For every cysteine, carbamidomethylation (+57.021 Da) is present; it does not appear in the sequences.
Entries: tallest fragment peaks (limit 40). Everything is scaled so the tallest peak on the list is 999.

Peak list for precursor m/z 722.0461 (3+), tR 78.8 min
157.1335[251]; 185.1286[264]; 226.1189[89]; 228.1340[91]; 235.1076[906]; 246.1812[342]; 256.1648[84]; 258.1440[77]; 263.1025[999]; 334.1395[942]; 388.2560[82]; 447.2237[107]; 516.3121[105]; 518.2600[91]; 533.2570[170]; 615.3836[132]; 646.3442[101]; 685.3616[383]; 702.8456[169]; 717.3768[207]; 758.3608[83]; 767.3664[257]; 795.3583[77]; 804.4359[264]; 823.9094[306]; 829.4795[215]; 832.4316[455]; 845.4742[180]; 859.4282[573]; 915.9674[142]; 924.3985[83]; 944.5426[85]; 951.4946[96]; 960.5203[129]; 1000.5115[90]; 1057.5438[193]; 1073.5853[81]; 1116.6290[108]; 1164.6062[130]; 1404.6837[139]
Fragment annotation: 226.1189 internal-PAG | 258.1440 y2-NH3 | 388.2560 y3 | 516.3121 y4 | 615.3836 y5 | 685.3616 b6 | 804.4359 a7 | 829.4795 y7 | 832.4316 b7 | 960.5203 y8 | 1057.5438 b10 | 1164.6062 y10
Best match: VRTDVNFPAGFMDVVQIQK, secure
Molecular formula: C97H154N26O28S; Precursor mass error: +0.8 ppm; Cleavages seen: 9 of 18; Protein's organism: Ectocarpus siliculosus; Order taken from the database: V1-N6, P8-A9, D13-V14, I17-K19
Probably mixed in: DFAIALESDEEVKALGDDVK (3+), giving 246.1812 y2 | 263.1025 b2 | 334.1395 b3 | 447.2237 b4 | 518.2600 b5 | 533.2570 y5 | 646.3442 y6 | 717.3768 y7 | 845.4742 y8 | 944.5426 y9 | 1073.5853 y10 | 1404.6837 y13

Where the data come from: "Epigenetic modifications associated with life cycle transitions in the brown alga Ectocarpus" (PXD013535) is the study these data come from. organism=Ectocarpus siliculosus. Recorded for this sample: strain: Ec32; material: histones from isolated nuclei; extract: acid-extracted histones, SDS-PAGE gel band, protease digest. Digested with trypsin. The measurements used Q Exactive HF-X as the mass spectrometer and HCD for fragmentation.